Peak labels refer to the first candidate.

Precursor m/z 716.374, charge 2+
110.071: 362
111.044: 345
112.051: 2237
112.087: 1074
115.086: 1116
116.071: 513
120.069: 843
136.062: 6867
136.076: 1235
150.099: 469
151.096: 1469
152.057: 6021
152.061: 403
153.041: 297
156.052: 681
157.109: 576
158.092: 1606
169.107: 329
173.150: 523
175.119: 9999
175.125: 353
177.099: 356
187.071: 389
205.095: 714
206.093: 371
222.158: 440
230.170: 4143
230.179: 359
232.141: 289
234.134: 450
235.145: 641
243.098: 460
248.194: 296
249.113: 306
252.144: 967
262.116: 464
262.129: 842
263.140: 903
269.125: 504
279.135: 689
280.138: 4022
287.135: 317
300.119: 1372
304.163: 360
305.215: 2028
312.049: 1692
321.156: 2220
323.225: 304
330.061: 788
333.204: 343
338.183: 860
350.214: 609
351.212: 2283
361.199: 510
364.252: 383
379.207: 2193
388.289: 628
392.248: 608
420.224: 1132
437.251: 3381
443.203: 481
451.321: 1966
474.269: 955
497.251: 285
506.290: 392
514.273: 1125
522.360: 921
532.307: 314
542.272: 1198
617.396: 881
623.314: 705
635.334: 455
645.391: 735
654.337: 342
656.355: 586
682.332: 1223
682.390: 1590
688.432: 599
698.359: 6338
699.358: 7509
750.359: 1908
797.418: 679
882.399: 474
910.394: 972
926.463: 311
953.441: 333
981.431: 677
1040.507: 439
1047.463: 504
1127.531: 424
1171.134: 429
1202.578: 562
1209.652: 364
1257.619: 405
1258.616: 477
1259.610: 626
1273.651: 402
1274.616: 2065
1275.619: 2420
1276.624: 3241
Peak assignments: cleaved tag (305.215); a1 (364.252); b1 (392.248); y1 (451.321); b2 (506.290); y2 (522.360); b3 (635.334); y3 (682.390); b4 (750.359); y4 (797.418); a5 (882.399); b5 (910.394); y5 (926.463); a6 (953.441); b6 (981.431); y6 (1040.507)
Interpretation: [TMTpro]-SNEDC[Carbamidomethyl]AK[TMTpro] (90%)
PTMs: a TMTpro tag on the N-terminus, carbamidomethylation on C5 and a TMTpro tag on K7 | Theoretical neutral mass: 1430.7321 Da | Cleavages seen: 6 of 6 | Order not shown by the fragments: none

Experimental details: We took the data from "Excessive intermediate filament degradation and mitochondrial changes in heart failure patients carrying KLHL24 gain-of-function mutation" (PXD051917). The origin of the sample is Homo sapiens. Proteins were cut into peptides with trypsin. Instrument: Orbitrap Exploris 480 (fragmentation by HCD).